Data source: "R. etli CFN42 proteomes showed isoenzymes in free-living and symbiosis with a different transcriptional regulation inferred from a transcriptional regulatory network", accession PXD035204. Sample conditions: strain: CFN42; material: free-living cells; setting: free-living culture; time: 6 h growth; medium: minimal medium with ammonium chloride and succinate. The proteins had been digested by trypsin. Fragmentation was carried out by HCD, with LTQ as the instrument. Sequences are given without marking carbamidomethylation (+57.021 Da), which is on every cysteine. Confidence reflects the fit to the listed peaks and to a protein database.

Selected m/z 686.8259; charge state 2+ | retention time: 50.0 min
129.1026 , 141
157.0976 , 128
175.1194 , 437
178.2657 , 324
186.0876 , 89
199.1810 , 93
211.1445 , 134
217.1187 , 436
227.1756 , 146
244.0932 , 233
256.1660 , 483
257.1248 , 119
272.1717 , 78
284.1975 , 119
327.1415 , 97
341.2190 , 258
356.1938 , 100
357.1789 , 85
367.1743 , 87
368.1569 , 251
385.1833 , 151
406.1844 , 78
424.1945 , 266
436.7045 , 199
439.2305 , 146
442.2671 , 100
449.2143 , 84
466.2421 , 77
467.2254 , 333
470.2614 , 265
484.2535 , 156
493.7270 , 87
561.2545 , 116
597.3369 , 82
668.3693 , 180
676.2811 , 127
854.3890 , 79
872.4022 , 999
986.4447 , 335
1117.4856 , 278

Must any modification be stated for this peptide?
None to report.

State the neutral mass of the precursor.
1371.637 Da, calculated as (m/z − 1.00728) × 2.

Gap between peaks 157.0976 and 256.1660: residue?
The observed gap, 99.0684, agrees with the residue mass of valine (V), 99.0684.

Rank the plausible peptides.
1) GVVMNPVDHPHGGG (confidence 0.99)

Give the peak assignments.
* 129.1026 = a2
* 157.0976 = b2
* 256.1660 = b3
* 327.1415 = y4
* 424.1945 = y5
* 436.7045 = y9(2+)
* 449.2143 = int PVDH
* 493.7270 = y10(2+)
* 561.2545 = y6
* 676.2811 = y7
* 854.3890 = y9-H2O
* 872.4022 = y9
* 986.4447 = y10
* 1117.4856 = y11

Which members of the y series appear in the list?
y4, y5, y6, y7, y9, y10 and y11.

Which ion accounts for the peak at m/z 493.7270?
Peak m/z 493.7270 -> y10(2+): the last 10 residues (NPVDHPHGGG), charge 2+.